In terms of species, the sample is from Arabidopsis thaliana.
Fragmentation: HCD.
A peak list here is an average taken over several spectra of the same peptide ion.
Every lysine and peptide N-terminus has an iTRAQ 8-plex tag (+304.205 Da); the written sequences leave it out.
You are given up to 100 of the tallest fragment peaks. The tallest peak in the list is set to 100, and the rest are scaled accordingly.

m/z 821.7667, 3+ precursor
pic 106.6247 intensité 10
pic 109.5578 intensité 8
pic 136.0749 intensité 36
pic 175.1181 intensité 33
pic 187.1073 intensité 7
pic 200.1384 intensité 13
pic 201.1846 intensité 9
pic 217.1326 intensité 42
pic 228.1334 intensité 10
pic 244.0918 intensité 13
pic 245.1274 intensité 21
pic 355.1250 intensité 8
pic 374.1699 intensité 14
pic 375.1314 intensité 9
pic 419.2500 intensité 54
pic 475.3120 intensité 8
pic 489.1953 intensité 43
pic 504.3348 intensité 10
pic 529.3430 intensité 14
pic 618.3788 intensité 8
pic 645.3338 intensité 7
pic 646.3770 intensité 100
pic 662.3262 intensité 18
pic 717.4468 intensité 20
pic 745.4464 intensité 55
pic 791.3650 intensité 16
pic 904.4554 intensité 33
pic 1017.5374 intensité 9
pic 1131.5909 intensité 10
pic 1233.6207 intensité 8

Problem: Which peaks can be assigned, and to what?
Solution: {"b3": 646.3770, "b4": 745.4464, "b1": 419.2500, "internal PFED": 489.1953, "internal PF-28": 217.1326, "y1": 175.1181, "y7": 904.4554, "internal PF": 245.1274, "a4": 717.4468, "y5": 662.3262, "y6": 791.3650, "internal PFE": 374.1699, "internal EN": 244.0918, "internal LN-28": 200.1384, "a2": 504.3348, "internal LN": 228.1334, "y9": 1131.5909, "internal NEM": 375.1314, "y8": 1017.5374, "a3": 618.3788, "b8": 1233.6207}

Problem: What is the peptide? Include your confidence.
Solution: NLNVPFEDVNILENEMLR - 99%

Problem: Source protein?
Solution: Monothiol glutaredoxin-S14, chloroplastic (GRXS14, Q84Y95), residues 109 to 126.

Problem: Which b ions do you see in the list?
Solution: b1, b3, b4 and b8.

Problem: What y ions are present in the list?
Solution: y1, y5, y6, y7, y8 and y9.